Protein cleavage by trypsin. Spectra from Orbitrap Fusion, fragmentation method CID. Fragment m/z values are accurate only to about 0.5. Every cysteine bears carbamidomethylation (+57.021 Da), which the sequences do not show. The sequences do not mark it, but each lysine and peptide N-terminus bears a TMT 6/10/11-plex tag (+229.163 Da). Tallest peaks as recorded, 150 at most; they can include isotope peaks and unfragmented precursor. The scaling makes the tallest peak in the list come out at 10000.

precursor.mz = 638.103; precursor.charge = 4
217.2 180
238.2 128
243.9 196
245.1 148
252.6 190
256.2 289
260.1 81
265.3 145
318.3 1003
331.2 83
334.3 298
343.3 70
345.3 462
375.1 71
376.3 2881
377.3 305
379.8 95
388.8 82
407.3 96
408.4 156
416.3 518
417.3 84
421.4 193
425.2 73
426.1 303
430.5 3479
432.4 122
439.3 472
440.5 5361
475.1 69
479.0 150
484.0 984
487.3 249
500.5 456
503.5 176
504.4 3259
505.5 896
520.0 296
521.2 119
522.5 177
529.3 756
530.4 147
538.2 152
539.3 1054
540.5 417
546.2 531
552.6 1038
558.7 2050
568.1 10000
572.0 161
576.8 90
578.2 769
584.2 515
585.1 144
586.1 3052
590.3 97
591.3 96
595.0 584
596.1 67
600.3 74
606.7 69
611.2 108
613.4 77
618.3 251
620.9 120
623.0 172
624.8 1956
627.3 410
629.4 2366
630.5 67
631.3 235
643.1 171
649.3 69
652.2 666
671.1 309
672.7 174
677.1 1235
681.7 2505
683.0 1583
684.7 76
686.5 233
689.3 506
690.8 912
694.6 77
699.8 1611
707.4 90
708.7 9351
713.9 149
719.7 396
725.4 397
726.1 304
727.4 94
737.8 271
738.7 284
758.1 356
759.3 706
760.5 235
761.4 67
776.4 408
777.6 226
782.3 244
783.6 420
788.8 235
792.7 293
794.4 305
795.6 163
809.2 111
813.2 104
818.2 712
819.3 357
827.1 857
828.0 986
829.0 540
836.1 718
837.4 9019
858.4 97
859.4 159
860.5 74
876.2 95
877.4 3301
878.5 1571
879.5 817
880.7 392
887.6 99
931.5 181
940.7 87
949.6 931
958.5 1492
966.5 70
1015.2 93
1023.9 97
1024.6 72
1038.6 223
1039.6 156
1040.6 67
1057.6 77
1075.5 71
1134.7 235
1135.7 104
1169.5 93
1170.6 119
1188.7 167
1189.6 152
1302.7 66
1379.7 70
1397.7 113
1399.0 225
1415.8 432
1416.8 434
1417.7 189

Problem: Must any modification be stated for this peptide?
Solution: No reportable modification.

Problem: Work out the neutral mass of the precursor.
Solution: 2548.383 Da, found by subtracting 1.00728 from the m/z and multiplying the difference by 4.

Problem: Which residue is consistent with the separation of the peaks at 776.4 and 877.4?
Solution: Gap 101.0: threonine (T), residue mass 101.0.

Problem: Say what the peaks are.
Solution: 376.3 [y1]; 504.4 [y2]; 318.3 [y3 2+]; 782.3 [y4]; 440.5 [y5 2+]; 484.0 [y6 2+]; 1134.7 [y8]; 568.1 [y8 2+]; 624.8 [y9 2+]; 681.7 [y10 2+]; 837.4 [y13 2+]; 416.3 [b2]; 529.3 [b3]; 689.3 [b4]; 776.4 [b5]; 877.4 [b6]; 595.0 [b9 2+]; 1415.8 [b11]; 708.7 [b11 2+]; 836.1 [b14 2+]; 487.3 [y2-NH3]; 618.3 [y3-NH3]; 828.0 [y13-H2O 2+]; 586.1 [b9-H2O 2+]; 827.1 [b14-H2O 2+]; 699.8 [b11-H2O 2+ or b11-NH3 2+]; 377.3 [y1 isotope]; 417.3 [b2 isotope]; 505.5 [y2 isotope]; 530.4 [b3 isotope]; 878.5 [b6 isotope]; 1135.7 [y8 isotope]; 1416.8 [b11 isotope]

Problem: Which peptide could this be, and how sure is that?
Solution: SVLCSTPTINIPASPFMQK, high, 99%

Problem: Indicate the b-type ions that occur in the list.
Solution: b2, b3, b4, b5, b6, b9, b11 and b14.